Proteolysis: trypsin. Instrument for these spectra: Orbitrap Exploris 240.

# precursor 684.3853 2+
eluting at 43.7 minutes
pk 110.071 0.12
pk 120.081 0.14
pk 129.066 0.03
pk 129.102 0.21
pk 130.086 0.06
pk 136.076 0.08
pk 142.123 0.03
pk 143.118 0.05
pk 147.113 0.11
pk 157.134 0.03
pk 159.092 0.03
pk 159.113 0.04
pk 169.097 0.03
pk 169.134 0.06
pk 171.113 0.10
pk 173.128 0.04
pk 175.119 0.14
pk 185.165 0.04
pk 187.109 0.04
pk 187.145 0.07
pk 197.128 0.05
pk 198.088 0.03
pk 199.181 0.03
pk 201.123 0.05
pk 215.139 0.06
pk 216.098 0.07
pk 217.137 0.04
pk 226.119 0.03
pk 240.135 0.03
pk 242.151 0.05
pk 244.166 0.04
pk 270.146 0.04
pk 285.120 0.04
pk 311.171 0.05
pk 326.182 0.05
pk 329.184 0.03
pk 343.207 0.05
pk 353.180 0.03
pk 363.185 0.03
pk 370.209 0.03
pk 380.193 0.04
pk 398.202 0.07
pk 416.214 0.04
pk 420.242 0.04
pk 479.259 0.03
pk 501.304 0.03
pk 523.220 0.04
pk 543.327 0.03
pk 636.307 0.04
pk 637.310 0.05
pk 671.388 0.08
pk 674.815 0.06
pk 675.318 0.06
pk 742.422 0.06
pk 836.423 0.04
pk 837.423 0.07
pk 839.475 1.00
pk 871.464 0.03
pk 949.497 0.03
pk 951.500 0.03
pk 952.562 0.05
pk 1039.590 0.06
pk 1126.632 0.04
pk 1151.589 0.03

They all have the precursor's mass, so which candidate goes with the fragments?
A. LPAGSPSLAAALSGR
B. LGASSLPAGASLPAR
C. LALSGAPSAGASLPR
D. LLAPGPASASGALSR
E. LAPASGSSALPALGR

B; LGASSLPAGASLPAR.

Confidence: 99%
Ions assigned:
- internal GA, 129.066
- a2, 143.118
- internal PA, 169.097
- b2, 171.113
- internal SL-CO, 173.128
- y1, 175.119
- internal GAS-H2O, 198.088
- internal SL, 201.123
- internal GAS, 216.098
- internal PAG, 226.119
- b3, 242.151
- b4-H2O, 311.171
- y3-NH3, 326.182
- b4, 329.184
- y3, 343.207
- b5-H2O, 398.202
- b5, 416.214
- y9^2, 420.242
- y5, 543.327
- y7, 671.388
- y8, 742.422
- y9, 839.475
- y10, 952.562
- y11, 1039.590
- y12, 1126.632
Apparently also in the isolation window: ITNSLTVLC(cam)SEK (2+), giving y1 147.113, b2 215.139, y3 363.185, y4 523.220, y5 636.307, y7 836.423